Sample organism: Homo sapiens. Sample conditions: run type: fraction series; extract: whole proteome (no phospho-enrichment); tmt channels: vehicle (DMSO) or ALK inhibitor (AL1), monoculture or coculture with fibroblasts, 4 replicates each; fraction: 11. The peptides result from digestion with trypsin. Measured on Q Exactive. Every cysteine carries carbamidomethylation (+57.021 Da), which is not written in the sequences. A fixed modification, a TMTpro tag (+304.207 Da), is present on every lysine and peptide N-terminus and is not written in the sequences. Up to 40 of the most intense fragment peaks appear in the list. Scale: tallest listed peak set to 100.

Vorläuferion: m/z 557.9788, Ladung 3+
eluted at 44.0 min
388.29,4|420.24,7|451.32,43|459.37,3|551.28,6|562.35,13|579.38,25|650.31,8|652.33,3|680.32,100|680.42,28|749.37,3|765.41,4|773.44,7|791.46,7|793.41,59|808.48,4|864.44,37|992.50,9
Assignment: DMEIAQTQK
How sure: secure
Mods: only the fixed ones; Calculated monoisotopic mass: 1670.9159 Da; Precursor mass error: -0.8 ppm; Share of listed intensity explained: 93%; Backbone bonds with an ion: 8 of 8; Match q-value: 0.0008; Protein match: Microtubule-associated protein 4 (MAP4, P27816); Protein positions: 591-599; Organism: Homo sapiens; Measured neutral mass: 1670.915 Da
Peak labels: {"451.32": "y1+", "579.38": "y2+", "680.42": "y3+", "808.48": "y4+", "420.24": "b1+", "551.28": "b2+", "680.32": "b3+", "793.41": "b4+", "864.44": "b5+", "992.50": "b6+", "562.35": "y2-NH3+", "791.46": "y4-NH3+", "652.33": "a3+", "765.41": "a4+"}